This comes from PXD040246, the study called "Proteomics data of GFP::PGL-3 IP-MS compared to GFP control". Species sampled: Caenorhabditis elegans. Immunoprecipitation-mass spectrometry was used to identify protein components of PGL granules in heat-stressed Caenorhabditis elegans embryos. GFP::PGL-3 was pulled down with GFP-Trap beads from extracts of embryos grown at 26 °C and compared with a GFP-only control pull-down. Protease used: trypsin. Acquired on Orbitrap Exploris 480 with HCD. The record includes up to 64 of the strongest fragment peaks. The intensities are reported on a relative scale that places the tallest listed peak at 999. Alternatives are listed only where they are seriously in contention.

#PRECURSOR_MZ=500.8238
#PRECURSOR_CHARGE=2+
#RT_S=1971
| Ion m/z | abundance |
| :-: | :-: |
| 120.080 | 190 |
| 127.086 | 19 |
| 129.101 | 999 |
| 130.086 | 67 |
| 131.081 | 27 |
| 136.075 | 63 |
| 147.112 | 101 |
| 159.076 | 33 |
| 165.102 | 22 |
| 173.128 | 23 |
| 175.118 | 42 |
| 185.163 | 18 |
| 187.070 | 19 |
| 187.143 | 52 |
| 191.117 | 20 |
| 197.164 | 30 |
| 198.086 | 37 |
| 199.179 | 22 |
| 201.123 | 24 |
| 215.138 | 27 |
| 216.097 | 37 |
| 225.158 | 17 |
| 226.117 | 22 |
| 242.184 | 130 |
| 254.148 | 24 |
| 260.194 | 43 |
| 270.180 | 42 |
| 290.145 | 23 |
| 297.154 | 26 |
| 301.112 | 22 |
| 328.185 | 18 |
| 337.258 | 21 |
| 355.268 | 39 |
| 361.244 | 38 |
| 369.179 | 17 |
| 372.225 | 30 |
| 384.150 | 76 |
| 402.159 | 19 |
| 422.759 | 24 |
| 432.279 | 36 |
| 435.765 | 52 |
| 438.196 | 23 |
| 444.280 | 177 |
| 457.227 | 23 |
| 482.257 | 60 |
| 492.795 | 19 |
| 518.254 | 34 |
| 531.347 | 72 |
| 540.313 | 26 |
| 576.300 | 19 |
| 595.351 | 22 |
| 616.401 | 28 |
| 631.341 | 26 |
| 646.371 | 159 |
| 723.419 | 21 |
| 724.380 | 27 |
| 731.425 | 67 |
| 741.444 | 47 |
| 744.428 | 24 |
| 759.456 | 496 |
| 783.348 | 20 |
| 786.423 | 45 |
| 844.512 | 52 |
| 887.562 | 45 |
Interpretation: LKLDVATIK [99%]
Modified residues: none
Elemental formula: C46H85N11O13
Monoisotopic mass: 999.6328 Da
Bonds covered: 8 of 8
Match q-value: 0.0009
Organism: Caenorhabditis elegans
Stretches of unproven order: none
Matched peaks: 129.101 (y1-H2O) | 130.086 (y1-NH3) | 147.112 (y1) | 225.158 (b2-NH3) | 242.184 (b2) | 260.194 (y2) | 328.185 (internal-LDV) | 337.258 (b3-H2O) | 355.268 (b3) | 361.244 (y3) | 432.279 (y4) | 435.765 (y8-NH3++) | 444.280 (y8++) | 531.347 (y5) | 646.371 (y6) | 741.444 (b7) | 759.456 (y7) | 887.562 (y8)